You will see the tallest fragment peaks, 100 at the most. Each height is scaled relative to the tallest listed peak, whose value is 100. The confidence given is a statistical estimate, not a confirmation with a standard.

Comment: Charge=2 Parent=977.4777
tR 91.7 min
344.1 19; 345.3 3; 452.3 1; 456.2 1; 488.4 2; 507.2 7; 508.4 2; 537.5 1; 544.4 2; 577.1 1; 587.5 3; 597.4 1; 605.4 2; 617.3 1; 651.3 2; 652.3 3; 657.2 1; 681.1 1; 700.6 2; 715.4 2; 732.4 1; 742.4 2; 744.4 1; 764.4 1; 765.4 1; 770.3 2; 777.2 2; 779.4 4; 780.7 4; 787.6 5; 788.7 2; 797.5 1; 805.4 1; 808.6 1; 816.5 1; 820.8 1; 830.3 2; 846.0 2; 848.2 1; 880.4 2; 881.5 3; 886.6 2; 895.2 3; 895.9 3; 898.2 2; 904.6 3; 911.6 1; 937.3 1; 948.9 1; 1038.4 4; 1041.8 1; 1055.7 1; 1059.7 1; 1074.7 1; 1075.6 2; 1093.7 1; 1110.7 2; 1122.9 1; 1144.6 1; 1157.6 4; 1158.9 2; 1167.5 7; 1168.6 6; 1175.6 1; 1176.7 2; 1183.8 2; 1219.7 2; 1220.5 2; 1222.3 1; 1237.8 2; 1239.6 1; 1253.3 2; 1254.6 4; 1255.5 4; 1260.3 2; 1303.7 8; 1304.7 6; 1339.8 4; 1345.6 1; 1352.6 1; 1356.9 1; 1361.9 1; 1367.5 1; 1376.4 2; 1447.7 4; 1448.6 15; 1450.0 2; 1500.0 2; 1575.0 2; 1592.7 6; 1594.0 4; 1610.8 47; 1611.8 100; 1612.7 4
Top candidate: GADLVMLSGETTKGSYPVE (high, 99%)
PTMs: none; Molecular formula: C84H136N20O31S; Monoisotopic mass: 1952.9401 Da; Precursor mass error: +0.4 ppm; Matched intensity: 34%; Bonds covered: 6 of 18; Taxon: Schizosaccharomyces pombe; Precursor neutral mass: 1952.941 Da
Fragment ions:
344.1 → y3
507.2 → y4
779.4 → y7
1167.5 → y11
1254.6 → y12
1303.7 → b13
652.3 → b13++
1447.7 → b15
1610.8 → b16
1157.6 → b12-H2O
1592.7 → b16-H2O
508.4 → y4 13C
1168.6 → y11 13C
1255.5 → y12 13C
1304.7 → b13 13C

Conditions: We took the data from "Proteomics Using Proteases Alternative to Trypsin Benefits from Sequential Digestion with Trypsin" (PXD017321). Organism(s): Schizosaccharomyces pombe OY26. Conditions of this sample: strain: oy26; material: whole cell lysate; extract: in-gel digest with GluC. Peptides were generated by digestion with Glu-C. Fragmentation: CID; instrument: LTQ Orbitrap Elite. Fragment tolerance: 0.5 m/z.